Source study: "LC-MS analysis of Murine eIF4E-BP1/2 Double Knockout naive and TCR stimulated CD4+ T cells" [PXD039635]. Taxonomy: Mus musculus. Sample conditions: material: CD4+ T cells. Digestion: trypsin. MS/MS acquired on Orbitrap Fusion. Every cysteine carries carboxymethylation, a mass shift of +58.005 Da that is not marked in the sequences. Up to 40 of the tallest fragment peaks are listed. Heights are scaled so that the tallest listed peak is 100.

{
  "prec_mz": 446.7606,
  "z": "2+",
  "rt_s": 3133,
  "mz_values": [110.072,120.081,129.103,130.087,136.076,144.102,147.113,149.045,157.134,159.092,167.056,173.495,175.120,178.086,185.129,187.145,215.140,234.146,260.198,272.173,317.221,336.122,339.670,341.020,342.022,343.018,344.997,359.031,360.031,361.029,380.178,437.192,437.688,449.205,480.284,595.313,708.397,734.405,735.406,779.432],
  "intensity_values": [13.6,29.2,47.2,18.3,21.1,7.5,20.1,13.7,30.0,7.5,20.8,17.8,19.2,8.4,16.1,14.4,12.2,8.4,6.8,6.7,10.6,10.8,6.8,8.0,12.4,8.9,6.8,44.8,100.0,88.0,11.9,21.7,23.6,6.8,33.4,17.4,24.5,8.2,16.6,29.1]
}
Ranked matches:
#1 LAIDYGIK	0.65
#2 LALDYGIK	0.30
Observed mass: 891.507 Da
Peak labels (top candidate): 129.103 [y1-H2O+] | 480.284 [y4+] | 157.134 [a2+] | 779.432 [y7+] | 708.397 [y6+] | 136.076 [Y immonium] | 147.113 [y1+] | 130.087 [y1-NH3+] | 595.313 [y5+] | 185.129 [b2+] | 336.122 [int. DYG] | 317.221 [y3+] | 260.198 [y2+] | 449.205 [int. IDYG]